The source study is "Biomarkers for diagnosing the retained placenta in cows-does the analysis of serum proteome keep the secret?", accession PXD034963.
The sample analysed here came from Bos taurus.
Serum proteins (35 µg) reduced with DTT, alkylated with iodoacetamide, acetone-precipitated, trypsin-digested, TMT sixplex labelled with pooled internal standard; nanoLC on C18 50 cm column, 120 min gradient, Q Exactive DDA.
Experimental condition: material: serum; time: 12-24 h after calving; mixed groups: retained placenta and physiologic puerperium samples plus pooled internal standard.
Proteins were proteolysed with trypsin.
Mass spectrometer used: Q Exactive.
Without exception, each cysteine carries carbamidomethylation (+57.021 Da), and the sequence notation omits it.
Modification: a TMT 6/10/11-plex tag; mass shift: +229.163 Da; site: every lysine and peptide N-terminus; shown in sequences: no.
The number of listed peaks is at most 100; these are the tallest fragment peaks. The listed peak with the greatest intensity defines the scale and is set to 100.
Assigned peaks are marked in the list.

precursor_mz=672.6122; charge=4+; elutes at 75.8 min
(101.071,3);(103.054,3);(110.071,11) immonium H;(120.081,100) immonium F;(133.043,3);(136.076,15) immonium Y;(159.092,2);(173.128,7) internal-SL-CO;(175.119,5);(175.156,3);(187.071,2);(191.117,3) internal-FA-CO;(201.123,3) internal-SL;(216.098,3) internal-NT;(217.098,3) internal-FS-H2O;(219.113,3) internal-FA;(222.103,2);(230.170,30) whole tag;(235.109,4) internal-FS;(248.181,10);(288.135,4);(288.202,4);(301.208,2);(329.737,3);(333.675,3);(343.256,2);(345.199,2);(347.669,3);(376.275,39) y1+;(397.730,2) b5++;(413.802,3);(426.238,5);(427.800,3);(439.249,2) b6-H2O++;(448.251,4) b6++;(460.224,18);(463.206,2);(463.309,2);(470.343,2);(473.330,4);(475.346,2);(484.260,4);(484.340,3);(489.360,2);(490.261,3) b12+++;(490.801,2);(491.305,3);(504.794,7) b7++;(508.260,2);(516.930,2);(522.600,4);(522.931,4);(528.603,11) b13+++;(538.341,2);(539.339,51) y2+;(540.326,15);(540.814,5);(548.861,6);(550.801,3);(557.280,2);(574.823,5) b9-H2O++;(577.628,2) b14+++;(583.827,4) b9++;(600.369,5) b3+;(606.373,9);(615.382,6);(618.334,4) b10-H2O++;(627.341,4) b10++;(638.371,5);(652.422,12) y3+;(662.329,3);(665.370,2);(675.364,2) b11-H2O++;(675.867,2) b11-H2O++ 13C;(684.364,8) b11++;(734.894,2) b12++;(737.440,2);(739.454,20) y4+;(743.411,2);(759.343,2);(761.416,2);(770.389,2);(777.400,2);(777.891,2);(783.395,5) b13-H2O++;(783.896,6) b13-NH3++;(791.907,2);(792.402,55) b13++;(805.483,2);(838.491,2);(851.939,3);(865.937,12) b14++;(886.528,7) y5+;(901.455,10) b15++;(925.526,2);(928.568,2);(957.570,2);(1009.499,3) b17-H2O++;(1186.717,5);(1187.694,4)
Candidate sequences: {"RVDGHTLASSNTDFAFSLYK": "high, 99%"}
Modifications: only the fixed ones
Mass error: +2.8 ppm
Matched intensity: 68%
Bond coverage: 15 of 19
Precursor neutral mass: 2686.420 Da
Residues whose order the peaks leave open: R1-D3, G4-H5, A8-S9